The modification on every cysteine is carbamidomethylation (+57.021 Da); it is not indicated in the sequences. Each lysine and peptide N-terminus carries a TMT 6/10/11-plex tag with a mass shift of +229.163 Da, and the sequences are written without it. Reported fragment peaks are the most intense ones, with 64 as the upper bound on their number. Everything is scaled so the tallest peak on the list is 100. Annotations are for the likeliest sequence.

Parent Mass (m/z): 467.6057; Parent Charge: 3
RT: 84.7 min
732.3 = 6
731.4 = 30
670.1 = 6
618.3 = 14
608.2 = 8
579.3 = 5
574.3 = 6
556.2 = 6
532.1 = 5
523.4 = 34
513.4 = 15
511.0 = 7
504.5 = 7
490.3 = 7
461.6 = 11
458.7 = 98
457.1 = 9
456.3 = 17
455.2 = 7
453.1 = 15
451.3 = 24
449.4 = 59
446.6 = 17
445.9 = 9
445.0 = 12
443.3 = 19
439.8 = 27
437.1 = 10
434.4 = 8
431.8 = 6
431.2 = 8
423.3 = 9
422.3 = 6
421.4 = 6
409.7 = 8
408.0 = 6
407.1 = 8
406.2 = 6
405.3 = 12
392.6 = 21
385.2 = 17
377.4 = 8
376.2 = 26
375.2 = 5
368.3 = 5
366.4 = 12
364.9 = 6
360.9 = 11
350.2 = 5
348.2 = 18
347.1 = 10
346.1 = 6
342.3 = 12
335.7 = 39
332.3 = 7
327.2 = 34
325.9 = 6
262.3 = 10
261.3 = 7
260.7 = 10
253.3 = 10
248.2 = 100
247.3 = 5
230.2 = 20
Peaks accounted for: 262.3 y2++, 335.7 y3++, 366.4 b5++, 376.2 y1, 377.4 y1 iso1, 439.8 b6++, 461.6 precursor-H2O+++, 513.4 b7++, 523.4 y2, 618.3 b4, 731.4 b5, 732.3 b5 iso1
Top candidate: ASVMLFM[+15.9949]K
Match probability: 70%
Lower-ranked matches: LLDCFFK (prob. 15%)

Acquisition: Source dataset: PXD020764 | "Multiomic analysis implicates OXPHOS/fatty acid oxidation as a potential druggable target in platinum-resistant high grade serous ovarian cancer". In terms of species, the sample is from Homo sapiens. Sample conditions: material: cells; health: high grade serous ovarian cancer; extract: acetyl-lysine peptide enrichment (acetylome); multiplexed conditions: cell line pairs (platinum-sensitive and resistant), carboplatin 8 h, 24 h or vehicle, plus bridge channel. Protease used: trypsin. Fragmentation: CID; instrument: Orbitrap Fusion. Fragments were measured at unit resolution, so match them within 0.5 m/z.